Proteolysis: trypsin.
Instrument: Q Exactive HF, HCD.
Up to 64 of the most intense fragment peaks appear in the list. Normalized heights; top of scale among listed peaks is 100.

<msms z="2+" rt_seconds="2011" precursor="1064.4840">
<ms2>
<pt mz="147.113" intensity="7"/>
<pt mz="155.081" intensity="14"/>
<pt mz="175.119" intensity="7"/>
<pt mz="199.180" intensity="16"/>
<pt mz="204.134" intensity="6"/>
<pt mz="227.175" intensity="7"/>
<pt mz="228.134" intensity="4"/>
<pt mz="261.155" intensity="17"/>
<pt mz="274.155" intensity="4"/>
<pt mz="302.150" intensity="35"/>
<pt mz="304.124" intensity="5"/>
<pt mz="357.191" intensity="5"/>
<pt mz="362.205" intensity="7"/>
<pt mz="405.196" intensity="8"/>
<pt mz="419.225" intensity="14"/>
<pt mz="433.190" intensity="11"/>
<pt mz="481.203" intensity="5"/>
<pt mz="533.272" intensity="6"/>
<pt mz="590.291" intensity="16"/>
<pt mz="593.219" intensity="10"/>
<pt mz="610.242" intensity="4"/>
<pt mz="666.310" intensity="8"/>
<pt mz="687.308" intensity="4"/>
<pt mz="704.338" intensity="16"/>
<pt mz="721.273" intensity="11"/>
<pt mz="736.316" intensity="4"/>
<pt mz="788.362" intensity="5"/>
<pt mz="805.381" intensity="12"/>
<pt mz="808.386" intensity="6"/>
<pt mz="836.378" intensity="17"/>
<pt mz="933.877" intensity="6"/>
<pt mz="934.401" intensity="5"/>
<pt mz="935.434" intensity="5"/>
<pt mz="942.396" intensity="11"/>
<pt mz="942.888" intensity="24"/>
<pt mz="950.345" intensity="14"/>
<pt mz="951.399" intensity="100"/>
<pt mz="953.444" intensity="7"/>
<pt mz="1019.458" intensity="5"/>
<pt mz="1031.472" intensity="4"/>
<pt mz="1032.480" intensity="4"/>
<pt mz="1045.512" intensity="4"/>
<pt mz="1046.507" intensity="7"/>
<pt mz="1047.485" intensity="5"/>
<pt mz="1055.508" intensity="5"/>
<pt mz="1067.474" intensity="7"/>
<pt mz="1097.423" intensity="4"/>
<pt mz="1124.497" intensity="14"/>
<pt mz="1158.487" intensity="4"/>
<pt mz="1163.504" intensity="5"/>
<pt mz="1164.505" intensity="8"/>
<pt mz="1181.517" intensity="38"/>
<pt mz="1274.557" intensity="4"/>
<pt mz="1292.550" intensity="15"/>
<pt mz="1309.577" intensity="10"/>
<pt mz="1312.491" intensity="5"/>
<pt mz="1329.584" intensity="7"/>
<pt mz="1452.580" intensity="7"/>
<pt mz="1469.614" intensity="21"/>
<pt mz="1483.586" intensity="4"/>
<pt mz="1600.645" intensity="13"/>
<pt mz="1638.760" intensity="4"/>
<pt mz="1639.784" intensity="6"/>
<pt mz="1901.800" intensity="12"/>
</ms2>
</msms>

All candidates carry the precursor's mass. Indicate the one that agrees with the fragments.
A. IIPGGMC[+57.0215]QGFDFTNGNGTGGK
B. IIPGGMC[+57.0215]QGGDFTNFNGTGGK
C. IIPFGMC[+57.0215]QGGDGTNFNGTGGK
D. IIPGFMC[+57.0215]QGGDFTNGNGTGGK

D.

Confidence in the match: 99%
Annotation: {"y1": 147.113, "internal PG": 155.081, "a2": 199.180, "y2": 204.134, "b2": 227.175, "y3": 261.155, "internal PGF": 302.150, "y4": 362.205, "y5": 419.225, "internal PGFM": 433.190, "y6": 533.272, "y7": 590.291, "internal PGFMC[+57.0215]": 593.219, "y8-NH3": 687.308, "y8": 704.338, "y9-NH3": 788.362, "y9": 805.381, "y19-H2O++": 942.396, "y19-NH3++": 942.888, "y19++": 951.399, "y11": 1067.474, "y12": 1124.497, "y13-H2O": 1163.504, "y13-NH3": 1164.505, "y13": 1181.517, "y14-NH3": 1292.550, "y14": 1309.577, "y15-NH3": 1452.580, "y15": 1469.614, "y16": 1600.645, "y19": 1901.800}